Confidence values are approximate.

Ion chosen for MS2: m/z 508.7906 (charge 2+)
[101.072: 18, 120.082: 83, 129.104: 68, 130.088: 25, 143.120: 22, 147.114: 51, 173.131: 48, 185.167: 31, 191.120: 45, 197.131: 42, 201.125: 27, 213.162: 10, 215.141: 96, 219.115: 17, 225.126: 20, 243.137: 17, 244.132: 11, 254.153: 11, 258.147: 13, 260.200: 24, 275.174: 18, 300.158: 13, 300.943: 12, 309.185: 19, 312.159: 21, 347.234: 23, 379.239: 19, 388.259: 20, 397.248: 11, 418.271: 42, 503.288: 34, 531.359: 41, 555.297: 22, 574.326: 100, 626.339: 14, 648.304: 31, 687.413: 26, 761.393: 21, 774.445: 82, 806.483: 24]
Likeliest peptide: ELSLADLQK
Match confidence: 0.99
Modifications: none
Formula: C44H77N11O16
Theoretical neutral mass: 1015.5550 Da
Mass error: +11.5 ppm
Intensity explained: 55%
Ion assignments:
[101.072: 18 immonium Q, 120.082: 83 ?, 129.104: 68 y1-H2O, 130.088: 25 y1-NH3, 143.120: 22 ?, 147.114: 51 y1, 173.131: 48 internal-LS-CO, 185.167: 31 ?, 191.120: 45 ?, 197.131: 42 ?, 201.125: 27 internal-LS, 213.162: 10 ?, 215.141: 96 a2, 219.115: 17 ?, 225.126: 20 b2-H2O, 243.137: 17 b2, 244.132: 11 ?, 254.153: 11 ?, 258.147: 13 y2-NH3, 260.200: 24 ?, 275.174: 18 y2, 300.158: 13 internal-LAD, 300.943: 12 ?, 309.185: 19 ?, 312.159: 21 b3-H2O, 347.234: 23 ?, 379.239: 19 ?, 388.259: 20 y3, 397.248: 11 ?, 418.271: 42 ?, 503.288: 34 y4, 531.359: 41 ?, 555.297: 22 ?, 574.326: 100 y5, 626.339: 14 ?, 648.304: 31 ?, 687.413: 26 y6, 761.393: 21 ?, 774.445: 82 y7, 806.483: 24 ?]

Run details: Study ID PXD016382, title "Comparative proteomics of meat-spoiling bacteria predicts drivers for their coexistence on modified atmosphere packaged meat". Experimental condition: material: bacterial cells; medium: meat simulation medium; time: exponential growth phase. The digest was prepared with trypsin. These are HCD spectra acquired on Q Exactive HF-X.